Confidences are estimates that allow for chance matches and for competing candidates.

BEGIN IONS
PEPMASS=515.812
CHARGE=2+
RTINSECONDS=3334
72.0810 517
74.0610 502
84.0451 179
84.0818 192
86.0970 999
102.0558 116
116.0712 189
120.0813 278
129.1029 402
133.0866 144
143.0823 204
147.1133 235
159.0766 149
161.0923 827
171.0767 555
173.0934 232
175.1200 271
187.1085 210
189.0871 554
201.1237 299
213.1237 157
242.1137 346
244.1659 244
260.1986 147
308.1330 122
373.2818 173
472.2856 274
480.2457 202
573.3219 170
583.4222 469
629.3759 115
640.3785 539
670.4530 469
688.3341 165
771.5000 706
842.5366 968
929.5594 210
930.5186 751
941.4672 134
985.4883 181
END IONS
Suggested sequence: TSATSPIILK
Assignment confidence: firm
Not ruled out: -
Modified residues: none
Molecular formula: C46H83N11O15
Matched intensity: 60%
Backbone bonds with an ion: 8 of 9
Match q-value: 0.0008
Taxon: Homo sapiens
Stretches of unproven order: P6-I7
Marked peaks: [(86.0970, "imm. L/I"), (842.5366, "y8"), (161.0923, "a2"), (771.5000, "y7"), (171.0767, "b2-H2O"), (189.0871, "b2"), (74.0610, "a1"), (583.4222, "y5"), (670.4530, "y6"), (129.1029, "y1-H2O"), (242.1137, "b3-H2O"), (147.1133, "y1"), (173.0934, "internal AT"), (929.5594, "y9"), (84.0818, "imm. K-NH3"), (373.2818, "y3"), (159.0766, "internal SA"), (260.1986, "y2")]

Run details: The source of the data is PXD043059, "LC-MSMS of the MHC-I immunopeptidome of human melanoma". Sample: Homo sapiens. Experimental condition: extract: MHC class I immunoprecipitated peptides. The peptides were analyzed without enzymatic digestion. The mass spectrometer was orbitrap.